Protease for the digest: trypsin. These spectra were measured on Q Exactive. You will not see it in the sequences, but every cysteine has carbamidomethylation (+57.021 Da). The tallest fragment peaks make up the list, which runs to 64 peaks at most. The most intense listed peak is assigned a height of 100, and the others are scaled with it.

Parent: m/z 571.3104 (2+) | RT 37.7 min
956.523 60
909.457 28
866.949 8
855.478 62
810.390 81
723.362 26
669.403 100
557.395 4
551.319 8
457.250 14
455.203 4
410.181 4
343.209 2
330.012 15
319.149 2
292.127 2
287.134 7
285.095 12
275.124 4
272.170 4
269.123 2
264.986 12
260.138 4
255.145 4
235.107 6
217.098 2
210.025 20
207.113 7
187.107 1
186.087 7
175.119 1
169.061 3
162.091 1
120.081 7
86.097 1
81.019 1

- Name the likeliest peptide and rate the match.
  GQTWVINAPR
ID confidence: 99%
Lower-ranked matches: n/a

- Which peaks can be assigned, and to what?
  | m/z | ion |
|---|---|
| 669.403 | y6 |
| 855.478 | y7 |
| 956.523 | y8 |
| 457.250 | y4 |
| 287.134 | b3 |
| 186.087 | b2 |
| 255.145 | y2-17 |
| 455.203 | b4-18 |
| 272.170 | y2 |
| 169.061 | b2-17 |
| 343.209 | y3 |
| 269.123 | b3-18 |
| 175.119 | y1 |
| 86.097 | L/I immonium |

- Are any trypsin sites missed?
  No, none.